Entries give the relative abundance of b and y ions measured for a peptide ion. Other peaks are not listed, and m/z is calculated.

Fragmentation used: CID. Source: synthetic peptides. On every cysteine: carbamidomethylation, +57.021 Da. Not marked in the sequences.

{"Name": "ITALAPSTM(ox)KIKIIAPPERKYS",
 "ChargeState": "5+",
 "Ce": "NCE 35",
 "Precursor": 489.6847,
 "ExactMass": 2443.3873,
 "peakList": [[185.108,9,"y4 3+"],[199.108,5,"y3 2+"],[215.139,33,"b2"],[228.122,1,"y5 3+"],[260.473,1,"y6 3+"],[269.113,3,"y2"],[277.158,5,"y4 2+"],[286.176,8,"b3"],[316.503,1,"y8 3+"],[354.198,2,"y9 3+"],[390.206,2,"y6 2+"],[391.892,10,"y10 3+"],[397.208,2,"y3"],[399.260,6,"b4"],[434.591,3,"y11 3+"],[438.732,15,"y7 2+"],[462.279,6,"b13 3+"],[470.297,22,"b5"],[472.285,8,"y12 3+"],[514.984,3,"y13 3+"],[515.784,1,"b10 2+"],[523.653,2,"b15 3+"],[530.793,6,"y9 2+"],[556.004,72,"b16 3+"],[563.996,7,"y14 3+"],[572.326,2,"b11 2+"],[588.355,8,"b17 3+"],[597.678,34,"y15 3+"],[626.689,35,"y16 3+"],[651.382,2,"y11 2+"],[654.382,4,"b7"],[683.403,100,"b19 3+"],[692.915,2,"b13 2+"],[707.924,2,"y12 2+"],[726.101,1,"b20 3+"],[744.092,2,"y20 3+"],[749.457,1,"b14 2+"],[755.430,1,"b8"],[779.405,3,"y6"],[780.456,1,"b21 3+"],[784.976,1,"b15 2+"],[833.502,1,"b16 2+"],[845.490,1,"y14 2+"],[876.457,6,"y7"],[896.013,1,"y15 2+"],[902.465,1,"b9"],[946.550,1,"b18 2+"],[947.495,2,"y8"],[988.056,1,"y17 2+"],[1023.574,1,"y18 2+"],[1024.600,1,"b19 2+"],[1030.560,1,"b10"],[1060.579,1,"y9"],[1143.644,1,"b11"],[1173.663,1,"y10"]]}

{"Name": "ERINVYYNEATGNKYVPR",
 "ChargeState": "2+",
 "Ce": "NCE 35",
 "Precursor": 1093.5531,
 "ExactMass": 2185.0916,
 "peakList": [[371.240,2,"y3"],[399.235,1,"b3"],[513.278,2,"b4"],[534.303,5,"y4"],[612.346,3,"b5"],[626.801,1,"b10 2+"],[662.398,5,"y5"],[677.325,1,"b11 2+"],[706.352,1,"y12 2+"],[762.857,1,"b13 2+"],[775.410,6,"b6"],[776.441,5,"y6"],[787.884,2,"y13 2+"],[826.905,1,"b14 2+"],[833.463,7,"y7"],[837.418,1,"y14 2+"],[894.439,5,"y15 2+"],[908.437,10,"b15 2+"],[934.510,8,"y8"],[938.473,7,"b7"],[950.981,2,"y16 2+"],[957.971,4,"b16 2+"],[1005.548,33,"y9"],[1006.497,21,"b17 2+"],[1029.032,100,"y17 2+"],[1052.516,8,"b8"],[1134.590,7,"y10"],[1181.559,20,"b9"],[1248.633,11,"y11"],[1252.596,6,"b10"],[1353.643,4,"b11"],[1410.665,2,"b12"],[1411.696,15,"y12"],[1524.708,6,"b13"],[1574.760,13,"y13"],[1652.803,3,"b14"],[1673.828,3,"y14"],[1787.871,3,"y15"],[1815.866,2,"b15"],[1900.955,4,"y16"],[1914.934,5,"b16"]]}

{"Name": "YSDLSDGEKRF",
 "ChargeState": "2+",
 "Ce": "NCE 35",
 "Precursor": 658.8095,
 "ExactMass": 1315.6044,
 "peakList": [[251.103,6,"b2"],[322.187,7,"y2"],[366.130,37,"b3"],[376.190,3,"y6 2+"],[419.706,12,"y7 2+"],[450.282,51,"y3"],[476.248,47,"y8 2+"],[479.214,8,"b4"],[498.219,2,"b9 2+"],[533.762,49,"y9 2+"],[566.246,20,"b5"],[576.270,42,"b10 2+"],[577.278,52,"y10 2+"],[579.325,14,"y4"],[636.346,100,"y5"],[681.273,13,"b6"],[738.294,1,"b7"],[751.373,47,"y6"],[838.405,69,"y7"],[867.337,11,"b8"],[951.489,14,"y8"],[995.432,1,"b9"],[1066.516,9,"y9"],[1151.533,1,"b10"],[1153.548,2,"y10"]]}

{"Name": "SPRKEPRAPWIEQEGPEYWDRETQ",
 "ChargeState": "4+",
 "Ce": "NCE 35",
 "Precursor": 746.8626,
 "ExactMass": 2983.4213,
 "peakList": [[235.148,1,"b4 2+"],[248.124,2,"y2"],[341.193,1,"b3"],[348.195,1,"b6 2+"],[377.167,1,"y3"],[402.556,1,"b10 3+"],[417.691,4,"y6 2+"],[426.246,1,"b7 2+"],[469.288,1,"b4"],[483.265,2,"b12 3+"],[499.222,4,"y7 2+"],[525.951,4,"b13 3+"],[533.268,4,"y4"],[563.744,1,"y8 2+"],[568.965,12,"b14 3+"],[587.973,18,"b15 3+"],[598.331,2,"b5"],[603.331,7,"b10 2+"],[612.270,21,"y9 2+"],[620.323,3,"b16 3+"],[640.781,11,"y10 2+"],[648.295,16,"y5"],[659.873,5,"b11 2+"],[695.383,1,"b6"],[705.302,2,"y11 2+"],[724.394,6,"b12 2+"],[769.331,1,"y12 2+"],[779.719,33,"b19 3+"],[788.423,8,"b13 2+"],[796.373,1,"y19 3+"],[833.853,1,"y13 2+"],[834.374,23,"y6"],[852.944,25,"b14 2+"],[881.455,32,"b15 2+"],[913.109,78,"b22 3+"],[922.522,1,"b8"],[929.982,1,"b16 2+"],[946.791,100,"b23 3+"],[966.470,1,"y23 3+"],[983.434,1,"y15 2+"],[994.503,18,"b17 2+"],[997.437,8,"y7"],[1067.479,1,"y17 2+"],[1076.035,12,"b18 2+"],[1126.480,1,"y8"],[1169.074,1,"b19 2+"],[1205.654,1,"b10"],[1223.533,3,"y9"],[1226.588,1,"b20 2+"],[1258.578,1,"y20 2+"],[1280.554,2,"y10"],[1322.625,1,"y21 2+"],[1409.597,1,"y11"],[1537.655,1,"y12"]]}

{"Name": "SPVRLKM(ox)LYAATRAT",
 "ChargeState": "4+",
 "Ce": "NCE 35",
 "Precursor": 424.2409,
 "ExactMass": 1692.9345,
 "peakList": [[120.066,1,"y1"],[174.106,1,"y3 2+"],[185.092,2,"b2"],[191.103,1,"y2"],[220.634,1,"b4 2+"],[224.629,2,"y4 2+"],[260.148,12,"y5 2+"],[277.176,1,"b5 2+"],[284.160,1,"b3"],[295.666,5,"y6 2+"],[314.525,2,"b8 3+"],[341.224,2,"b6 2+"],[347.204,6,"y3"],[368.879,97,"b9 3+"],[377.198,6,"y7 2+"],[381.206,2,"y10 3+"],[392.558,100,"b10 3+"],[414.742,19,"b7 2+"],[416.237,19,"b11 3+"],[440.262,2,"b4"],[448.251,30,"y4"],[471.284,14,"b8 2+"],[503.957,5,"y13 3+"],[519.289,43,"y5"],[525.633,14,"b14 3+"],[536.308,4,"y14 3+"],[552.815,24,"b9 2+"],[553.346,24,"b5"],[588.334,31,"b10 2+"],[590.326,28,"y6"],[623.852,3,"b11 2+"],[627.847,1,"y11 2+"],[674.376,1,"b12 2+"],[681.441,1,"b6"],[752.427,1,"b13 2+"],[753.389,1,"y7"],[803.958,1,"y14 2+"],[828.476,1,"b7"]]}

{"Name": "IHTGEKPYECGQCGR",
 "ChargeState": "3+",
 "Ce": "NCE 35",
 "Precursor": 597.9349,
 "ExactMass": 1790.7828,
 "peakList": [[175.119,1,"y1"],[205.113,1,"b4 2+"],[232.140,1,"y2"],[251.150,20,"b2"],[289.129,1,"y5 2+"],[333.682,1,"b6 2+"],[352.198,3,"b3"],[369.145,1,"y6 2+"],[382.208,1,"b7 2+"],[392.171,1,"y3"],[409.219,1,"b4"],[433.666,1,"y7 2+"],[463.740,1,"b8 2+"],[515.197,1,"y8 2+"],[520.230,2,"y4"],[528.261,1,"b9 2+"],[538.262,1,"b5"],[563.724,6,"y9 2+"],[577.251,5,"y5"],[608.277,1,"b10 2+"],[627.771,5,"y10 2+"],[636.788,1,"b11 2+"],[666.357,1,"b6"],[692.293,2,"y11 2+"],[700.817,1,"b12 2+"],[720.803,27,"y12 2+"],[737.282,4,"y6"],[763.410,6,"b7"],[771.327,100,"y13 2+"],[780.832,1,"b13 2+"],[839.857,1,"y14 2+"],[866.324,2,"y7"],[926.473,1,"b8"],[1029.388,1,"y8"],[1055.516,1,"b9"],[1126.440,4,"y9"],[1254.535,1,"y10"]]}